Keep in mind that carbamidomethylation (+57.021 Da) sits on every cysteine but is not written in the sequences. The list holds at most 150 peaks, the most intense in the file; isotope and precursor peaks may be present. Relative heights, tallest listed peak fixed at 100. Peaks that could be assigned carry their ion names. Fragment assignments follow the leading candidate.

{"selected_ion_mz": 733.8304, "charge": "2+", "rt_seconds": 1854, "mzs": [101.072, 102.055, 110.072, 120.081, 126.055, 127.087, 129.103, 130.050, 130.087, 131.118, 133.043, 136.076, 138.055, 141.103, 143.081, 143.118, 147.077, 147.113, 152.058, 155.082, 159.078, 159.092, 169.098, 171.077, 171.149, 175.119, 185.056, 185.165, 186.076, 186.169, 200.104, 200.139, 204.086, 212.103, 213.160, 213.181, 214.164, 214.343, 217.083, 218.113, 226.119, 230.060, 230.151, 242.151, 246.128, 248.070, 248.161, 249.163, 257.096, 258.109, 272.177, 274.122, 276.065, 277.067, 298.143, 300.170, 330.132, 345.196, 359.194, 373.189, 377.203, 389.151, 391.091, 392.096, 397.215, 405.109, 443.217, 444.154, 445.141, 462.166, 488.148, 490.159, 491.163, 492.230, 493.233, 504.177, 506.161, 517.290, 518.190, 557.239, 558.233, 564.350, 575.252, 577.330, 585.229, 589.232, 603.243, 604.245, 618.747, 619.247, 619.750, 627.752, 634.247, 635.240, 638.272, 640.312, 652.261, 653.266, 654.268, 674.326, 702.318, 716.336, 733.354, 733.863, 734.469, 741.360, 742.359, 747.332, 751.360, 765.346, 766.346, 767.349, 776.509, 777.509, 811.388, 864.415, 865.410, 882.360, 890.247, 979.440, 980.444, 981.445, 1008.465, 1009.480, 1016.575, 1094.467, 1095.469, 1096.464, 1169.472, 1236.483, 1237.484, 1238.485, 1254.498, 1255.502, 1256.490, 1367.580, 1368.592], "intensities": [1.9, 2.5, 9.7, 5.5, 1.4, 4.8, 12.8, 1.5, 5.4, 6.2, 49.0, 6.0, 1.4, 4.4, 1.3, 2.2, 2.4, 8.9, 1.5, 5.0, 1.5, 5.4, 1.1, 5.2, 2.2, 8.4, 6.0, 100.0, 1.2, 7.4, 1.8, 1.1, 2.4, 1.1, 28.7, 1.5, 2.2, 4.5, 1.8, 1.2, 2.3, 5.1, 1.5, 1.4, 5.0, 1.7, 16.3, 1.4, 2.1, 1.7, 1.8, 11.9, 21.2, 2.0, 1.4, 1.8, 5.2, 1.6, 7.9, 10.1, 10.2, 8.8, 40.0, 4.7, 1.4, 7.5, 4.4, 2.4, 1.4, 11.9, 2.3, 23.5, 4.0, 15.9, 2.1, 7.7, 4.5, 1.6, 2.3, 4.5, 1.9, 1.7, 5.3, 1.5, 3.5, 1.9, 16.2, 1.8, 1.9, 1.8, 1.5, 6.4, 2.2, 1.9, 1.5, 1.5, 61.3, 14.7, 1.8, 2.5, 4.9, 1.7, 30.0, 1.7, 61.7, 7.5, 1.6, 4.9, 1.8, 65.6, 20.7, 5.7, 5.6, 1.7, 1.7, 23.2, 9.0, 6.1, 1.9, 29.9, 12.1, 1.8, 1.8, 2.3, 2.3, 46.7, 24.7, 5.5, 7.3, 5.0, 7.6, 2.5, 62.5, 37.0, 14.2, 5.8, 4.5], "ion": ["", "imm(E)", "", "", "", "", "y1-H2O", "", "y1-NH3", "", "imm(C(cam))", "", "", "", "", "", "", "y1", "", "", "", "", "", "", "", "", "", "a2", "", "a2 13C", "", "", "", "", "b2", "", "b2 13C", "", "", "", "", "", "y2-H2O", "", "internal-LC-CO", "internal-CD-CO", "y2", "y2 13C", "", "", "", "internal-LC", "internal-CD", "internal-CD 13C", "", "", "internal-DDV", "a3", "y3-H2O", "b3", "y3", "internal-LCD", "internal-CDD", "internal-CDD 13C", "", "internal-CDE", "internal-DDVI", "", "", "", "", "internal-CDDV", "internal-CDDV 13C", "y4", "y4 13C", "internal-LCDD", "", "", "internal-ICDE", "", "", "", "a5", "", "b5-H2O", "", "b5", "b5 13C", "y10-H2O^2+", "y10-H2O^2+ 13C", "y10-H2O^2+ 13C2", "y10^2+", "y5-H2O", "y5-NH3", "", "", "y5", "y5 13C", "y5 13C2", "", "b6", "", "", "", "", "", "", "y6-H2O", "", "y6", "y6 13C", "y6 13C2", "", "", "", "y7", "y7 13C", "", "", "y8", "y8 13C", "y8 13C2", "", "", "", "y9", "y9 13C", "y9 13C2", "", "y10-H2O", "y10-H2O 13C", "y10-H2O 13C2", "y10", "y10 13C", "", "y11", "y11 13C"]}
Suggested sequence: VLCDDVICDETK
Probability: 0.99
Mods: only the fixed ones
Monoisotopic mass: 1465.6429 Da
Error: +2.3 ppm
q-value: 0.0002
Source protein: Collagen alpha-1(I) chain (COL1A1, P02452)
Location: 68-79
Measured neutral mass: 1465.646 Da

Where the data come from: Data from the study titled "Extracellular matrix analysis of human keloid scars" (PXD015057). The sample under study is from Homo sapiens. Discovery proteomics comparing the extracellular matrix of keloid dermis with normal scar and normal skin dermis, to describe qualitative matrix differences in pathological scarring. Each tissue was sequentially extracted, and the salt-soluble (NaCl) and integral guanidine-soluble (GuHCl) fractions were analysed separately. Sample conditions: material: dermis (de-epithelialized skin); extract: 0.5 M sodium chloride (loosely bound ECM fraction). Protein digestion was performed with trypsin. Acquisition was done on Q Exactive.